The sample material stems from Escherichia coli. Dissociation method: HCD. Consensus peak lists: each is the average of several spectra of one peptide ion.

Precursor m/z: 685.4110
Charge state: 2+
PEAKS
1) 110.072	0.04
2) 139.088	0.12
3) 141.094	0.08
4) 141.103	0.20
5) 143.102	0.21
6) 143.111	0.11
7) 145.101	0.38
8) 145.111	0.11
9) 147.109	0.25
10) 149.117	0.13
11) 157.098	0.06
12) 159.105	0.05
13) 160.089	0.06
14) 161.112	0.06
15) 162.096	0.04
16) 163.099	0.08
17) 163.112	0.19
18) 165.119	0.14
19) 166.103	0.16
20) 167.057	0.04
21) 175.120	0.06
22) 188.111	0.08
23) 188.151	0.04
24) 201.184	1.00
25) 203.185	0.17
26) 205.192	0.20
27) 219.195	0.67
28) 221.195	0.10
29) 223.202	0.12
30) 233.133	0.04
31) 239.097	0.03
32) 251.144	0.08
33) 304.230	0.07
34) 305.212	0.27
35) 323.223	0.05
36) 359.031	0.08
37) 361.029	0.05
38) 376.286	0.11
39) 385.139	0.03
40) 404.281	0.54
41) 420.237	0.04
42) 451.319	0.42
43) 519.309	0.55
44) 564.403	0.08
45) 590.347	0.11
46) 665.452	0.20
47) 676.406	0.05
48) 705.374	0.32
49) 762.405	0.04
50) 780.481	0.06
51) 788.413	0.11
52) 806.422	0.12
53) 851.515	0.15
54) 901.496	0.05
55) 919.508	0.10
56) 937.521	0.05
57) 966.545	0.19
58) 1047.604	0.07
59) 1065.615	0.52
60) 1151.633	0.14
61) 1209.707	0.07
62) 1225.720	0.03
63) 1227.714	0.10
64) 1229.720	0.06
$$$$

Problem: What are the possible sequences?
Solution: (+304.21)-VDADTLK(+304.21)
Confidence in the match: very strong

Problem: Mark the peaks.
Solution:
| m/z | ion |
|---|---|
| 305.212 | cleaved tag |
| 376.286 | a1 |
| 404.281 | b1 |
| 451.319 | y1 |
| 519.309 | b2 |
| 564.403 | y2 |
| 590.347 | b3 |
| 665.452 | y3 |
| 676.406 | p-18^2 |
| 705.374 | b4 |
| 780.481 | y4 |
| 788.413 | b5-18 |
| 806.422 | b5 |
| 851.515 | y5 |
| 901.496 | b6-18 |
| 919.508 | b6 |
| 966.545 | y6 |

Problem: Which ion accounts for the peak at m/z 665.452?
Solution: m/z 665.452 is identified as y3, representing the last 3 residues (TLK), charge 1+.